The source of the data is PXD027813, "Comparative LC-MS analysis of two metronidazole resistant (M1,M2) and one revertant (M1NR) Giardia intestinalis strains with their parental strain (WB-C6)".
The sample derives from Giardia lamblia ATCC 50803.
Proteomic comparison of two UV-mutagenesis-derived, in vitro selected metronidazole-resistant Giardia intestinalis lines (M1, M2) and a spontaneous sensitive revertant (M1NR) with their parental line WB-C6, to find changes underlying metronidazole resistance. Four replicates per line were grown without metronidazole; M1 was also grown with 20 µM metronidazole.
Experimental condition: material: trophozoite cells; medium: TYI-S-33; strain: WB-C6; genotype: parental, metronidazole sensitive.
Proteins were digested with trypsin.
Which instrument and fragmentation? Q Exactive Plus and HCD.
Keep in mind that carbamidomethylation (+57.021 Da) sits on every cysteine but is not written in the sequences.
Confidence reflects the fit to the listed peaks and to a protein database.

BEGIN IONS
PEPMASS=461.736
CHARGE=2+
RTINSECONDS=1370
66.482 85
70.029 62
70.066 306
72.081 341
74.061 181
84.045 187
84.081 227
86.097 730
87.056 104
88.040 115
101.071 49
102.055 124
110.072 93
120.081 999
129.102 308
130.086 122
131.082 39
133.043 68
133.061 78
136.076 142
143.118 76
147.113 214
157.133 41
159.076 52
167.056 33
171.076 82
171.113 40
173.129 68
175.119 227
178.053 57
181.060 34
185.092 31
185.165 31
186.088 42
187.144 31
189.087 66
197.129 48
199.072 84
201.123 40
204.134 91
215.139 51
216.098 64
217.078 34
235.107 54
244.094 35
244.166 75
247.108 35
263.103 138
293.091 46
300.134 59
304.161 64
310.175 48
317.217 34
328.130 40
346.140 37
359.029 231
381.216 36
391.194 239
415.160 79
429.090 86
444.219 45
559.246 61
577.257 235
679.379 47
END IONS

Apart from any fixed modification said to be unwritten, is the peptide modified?
No modifications to list.

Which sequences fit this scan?
NEANIAYK
Chance of being right: 0.95
Next best: -

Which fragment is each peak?
84.045: immonium E-H2O; 84.081: immonium K-NH3; 86.097: immonium L/I; 87.056: a1; 102.055: immonium E; 129.102: y1-H2O; 130.086: y1-NH3; 136.076: immonium Y; 147.113: y1; 216.098: a2; 244.094: b2; 310.175: y2; 381.216: y3; 679.379: y6

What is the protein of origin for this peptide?
Intraflagellar transport protein 74/72 (GL50803_009750, A8BE61, Giardia intestinalis), residues 155 to 162.